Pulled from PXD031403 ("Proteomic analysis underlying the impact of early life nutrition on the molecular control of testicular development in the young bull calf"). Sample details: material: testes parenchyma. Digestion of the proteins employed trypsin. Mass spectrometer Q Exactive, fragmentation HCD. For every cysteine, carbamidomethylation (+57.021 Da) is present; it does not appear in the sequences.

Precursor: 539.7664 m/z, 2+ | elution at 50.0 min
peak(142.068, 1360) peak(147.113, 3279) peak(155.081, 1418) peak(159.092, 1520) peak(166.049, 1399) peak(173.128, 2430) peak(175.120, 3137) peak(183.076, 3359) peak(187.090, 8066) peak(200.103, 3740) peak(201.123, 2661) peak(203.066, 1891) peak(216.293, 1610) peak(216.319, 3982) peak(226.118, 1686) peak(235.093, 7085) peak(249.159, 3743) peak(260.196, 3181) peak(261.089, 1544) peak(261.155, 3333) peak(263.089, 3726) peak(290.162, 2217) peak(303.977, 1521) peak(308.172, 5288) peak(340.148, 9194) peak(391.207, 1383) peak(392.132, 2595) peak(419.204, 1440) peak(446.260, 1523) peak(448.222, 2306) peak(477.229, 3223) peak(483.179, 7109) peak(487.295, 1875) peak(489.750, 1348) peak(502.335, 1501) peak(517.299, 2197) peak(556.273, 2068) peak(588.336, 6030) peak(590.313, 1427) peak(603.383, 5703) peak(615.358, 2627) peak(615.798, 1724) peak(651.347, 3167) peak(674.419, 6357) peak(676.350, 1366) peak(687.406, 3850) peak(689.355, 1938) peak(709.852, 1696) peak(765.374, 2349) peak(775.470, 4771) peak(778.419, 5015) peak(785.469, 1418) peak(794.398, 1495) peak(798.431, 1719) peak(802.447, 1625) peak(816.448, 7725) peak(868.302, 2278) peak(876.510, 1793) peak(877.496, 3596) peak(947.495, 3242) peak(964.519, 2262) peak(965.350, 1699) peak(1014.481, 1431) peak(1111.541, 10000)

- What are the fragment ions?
  147.113 -> y1 +K | 260.196 -> y2 +I | 446.260 -> y4 +AD | 517.299 -> y5 +A | 588.336 -> y6 +A | 687.406 -> y7 +V | 816.448 -> y8 +E | 947.495 -> y9 +M | 263.089 -> b2 +MM | 392.132 -> b3 +E | 798.431 -> y8-H2O | 235.093 -> a2

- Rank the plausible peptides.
  MMEVAAADIK (99%)

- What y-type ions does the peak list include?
  y1, y2, y4, y5, y6, y7, y8 and y9.

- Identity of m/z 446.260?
  The signal at m/z 446.260 is annotated y4: the last 4 residues (ADIK), charge 1+.

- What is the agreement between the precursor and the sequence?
  The calculated m/z equals 539.7672; accordingly, the error equals -1.5 ppm.